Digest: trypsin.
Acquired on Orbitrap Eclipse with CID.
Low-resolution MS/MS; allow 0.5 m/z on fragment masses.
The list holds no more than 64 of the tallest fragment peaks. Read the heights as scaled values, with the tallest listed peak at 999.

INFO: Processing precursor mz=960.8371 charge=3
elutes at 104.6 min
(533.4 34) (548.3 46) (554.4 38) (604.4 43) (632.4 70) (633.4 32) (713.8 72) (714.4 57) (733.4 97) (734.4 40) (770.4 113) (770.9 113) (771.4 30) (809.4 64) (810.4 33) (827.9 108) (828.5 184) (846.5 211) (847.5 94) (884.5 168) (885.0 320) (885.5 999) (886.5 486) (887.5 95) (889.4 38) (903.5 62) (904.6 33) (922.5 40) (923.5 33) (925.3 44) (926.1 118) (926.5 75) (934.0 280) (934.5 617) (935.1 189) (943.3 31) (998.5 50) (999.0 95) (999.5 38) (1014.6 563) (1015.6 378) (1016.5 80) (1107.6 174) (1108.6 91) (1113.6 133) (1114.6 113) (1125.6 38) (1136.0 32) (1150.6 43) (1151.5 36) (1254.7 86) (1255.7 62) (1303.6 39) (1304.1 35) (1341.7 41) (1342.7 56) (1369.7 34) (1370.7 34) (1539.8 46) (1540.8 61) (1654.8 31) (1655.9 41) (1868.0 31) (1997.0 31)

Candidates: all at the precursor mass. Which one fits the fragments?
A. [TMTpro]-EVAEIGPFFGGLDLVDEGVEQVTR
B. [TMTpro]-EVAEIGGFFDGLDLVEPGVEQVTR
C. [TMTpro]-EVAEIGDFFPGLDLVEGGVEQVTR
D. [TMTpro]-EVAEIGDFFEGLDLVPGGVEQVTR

Answer: B
Matching the b and y ions to the spectrum gives 6 for A, 16 for B, 6 for C and 6 for D.

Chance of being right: 99%
Ion assignments: 885.5: y8, 1014.6: y9, 886.5: y8 13C, 1015.6: y9 13C, 934.0: b15 2+, 846.5: b5, 828.5: b5-H2O, 1107.6: b8, 884.5: b14 2+, 1113.6: y10, 770.4: b12 2+ or y7-H2O, 1114.6: y10 13C, 827.9: b13 2+, 733.4: b4, 999.0: b16 2+, 847.5: b5 13C, 1108.6: b8 13C, 1254.7: b9, 632.4: y5, 1255.7: b9 13C, 903.5: b6, 714.4: y6-NH3, 1539.8: b12, 604.4: b3, 1341.7: y12, 734.4: b4 13C, 1369.7: b10, 533.4: b2, 1370.7: b10 13C, 904.6: b6 13C, 633.4: y5 13C, 1654.8: b13